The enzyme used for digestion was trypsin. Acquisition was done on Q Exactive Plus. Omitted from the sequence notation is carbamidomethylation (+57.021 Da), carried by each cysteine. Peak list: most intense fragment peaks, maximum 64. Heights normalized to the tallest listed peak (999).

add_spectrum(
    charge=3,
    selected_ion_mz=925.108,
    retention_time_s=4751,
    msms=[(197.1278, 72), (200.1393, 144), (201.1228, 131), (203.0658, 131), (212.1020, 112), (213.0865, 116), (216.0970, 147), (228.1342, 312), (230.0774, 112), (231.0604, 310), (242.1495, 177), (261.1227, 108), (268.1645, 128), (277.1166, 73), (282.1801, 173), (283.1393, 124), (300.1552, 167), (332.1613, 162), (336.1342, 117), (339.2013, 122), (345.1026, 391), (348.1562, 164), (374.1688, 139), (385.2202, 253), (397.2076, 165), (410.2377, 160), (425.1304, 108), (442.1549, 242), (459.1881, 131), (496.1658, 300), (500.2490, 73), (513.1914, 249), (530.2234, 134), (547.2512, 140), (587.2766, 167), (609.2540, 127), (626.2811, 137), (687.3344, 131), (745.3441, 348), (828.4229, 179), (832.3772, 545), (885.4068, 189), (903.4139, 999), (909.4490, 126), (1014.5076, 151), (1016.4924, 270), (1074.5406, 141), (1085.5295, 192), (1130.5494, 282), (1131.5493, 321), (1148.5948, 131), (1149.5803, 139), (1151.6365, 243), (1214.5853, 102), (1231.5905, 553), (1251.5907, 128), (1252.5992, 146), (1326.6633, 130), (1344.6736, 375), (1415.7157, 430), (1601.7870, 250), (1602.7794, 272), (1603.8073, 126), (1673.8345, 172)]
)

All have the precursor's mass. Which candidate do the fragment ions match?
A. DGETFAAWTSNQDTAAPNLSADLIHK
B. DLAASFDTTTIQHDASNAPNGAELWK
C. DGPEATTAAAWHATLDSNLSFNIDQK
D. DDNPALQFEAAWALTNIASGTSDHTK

Answer: D
Count of matched b and y ions: 0 for A, 1 for B, 2 for C and 17 for D.

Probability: 99%
Peak annotations:
mz,ion
200.14,internal NI-CO
203.07,a2+
212.10,internal NP
216.10,internal TN
228.13,internal NI
230.08,internal DN
231.06,b2+
242.15,internal LQ
277.12,internal FE
282.18,internal PAL
283.14,internal NPA
345.10,b3+
348.16,internal FEA
385.22,y3+
410.24,internal PALQ
425.13,b4-NH3+
442.15,b4+
496.17,b5-NH3+
500.25,y4+
513.19,b5+
587.28,y5+
609.25,b6-NH3+
626.28,b6+
745.34,y7+
832.38,y8+
885.41,y9-H2O+
903.41,y9+
1016.49,y10+
1130.55,y11+
1131.55,y11+ isotope
1231.59,y12+
1326.66,y13-H2O+
1344.67,y13+
1415.72,y14+
1601.79,y15+
1602.78,y15+ isotope